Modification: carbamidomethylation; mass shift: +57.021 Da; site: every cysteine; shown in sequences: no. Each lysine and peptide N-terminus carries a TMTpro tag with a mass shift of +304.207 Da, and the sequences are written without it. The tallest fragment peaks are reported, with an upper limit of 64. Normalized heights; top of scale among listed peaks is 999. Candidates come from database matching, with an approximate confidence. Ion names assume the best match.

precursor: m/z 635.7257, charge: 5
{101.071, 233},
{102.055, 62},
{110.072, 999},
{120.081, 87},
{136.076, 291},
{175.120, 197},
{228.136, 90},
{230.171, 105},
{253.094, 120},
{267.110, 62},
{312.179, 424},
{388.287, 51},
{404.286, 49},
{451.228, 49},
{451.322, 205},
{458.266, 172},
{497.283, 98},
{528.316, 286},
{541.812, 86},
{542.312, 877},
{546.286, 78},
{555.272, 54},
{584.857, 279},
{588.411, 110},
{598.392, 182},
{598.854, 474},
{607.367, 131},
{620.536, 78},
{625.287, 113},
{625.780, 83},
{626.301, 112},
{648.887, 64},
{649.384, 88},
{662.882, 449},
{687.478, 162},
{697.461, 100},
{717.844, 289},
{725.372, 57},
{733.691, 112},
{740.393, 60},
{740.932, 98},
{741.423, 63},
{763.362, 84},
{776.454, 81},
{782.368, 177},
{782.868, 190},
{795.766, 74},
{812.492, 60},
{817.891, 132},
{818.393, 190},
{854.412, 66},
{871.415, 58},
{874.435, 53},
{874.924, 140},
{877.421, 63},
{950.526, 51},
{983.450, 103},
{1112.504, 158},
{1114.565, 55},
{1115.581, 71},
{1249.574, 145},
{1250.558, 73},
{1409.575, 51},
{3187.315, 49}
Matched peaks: 451.322 = y_1 +K; 598.392 = y_2 +F; 697.461 = y_3 +V; 812.492 = y_4 +D; 546.286 = b_6^2; 717.844 = b_9^2 +PMD; 782.368 = b_10^2 +E; 817.891 = b_11^2 +A; 874.435 = b_12^2 +L; 102.055 = Imm-E; 110.072 = Imm-H; 120.081 = Imm-F; 782.868 = b_10^2 13C; 818.393 = b_11^2 13C
ID: DRWNNTPMDEALHFGHHDVFK
Assignment confidence: 90%
Next best: none
Modified residues: only the fixed ones
Cleavages seen: 9 of 20
Neutral mass: 3173.592 Da
Probably mixed in: VALVYGQMNEPPGAR, 3+, precursor 636.01. Ions: 175.120 = y_1; 497.283 = y_5; 588.411 = b_3; 687.478 = b_4; 871.415 = y_8

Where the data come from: Sample source (organism): Mus musculus. Sample conditions: material: medial prefrontal cortex. Protease: trypsin. Acquisition instrument: Orbitrap Fusion Lumos.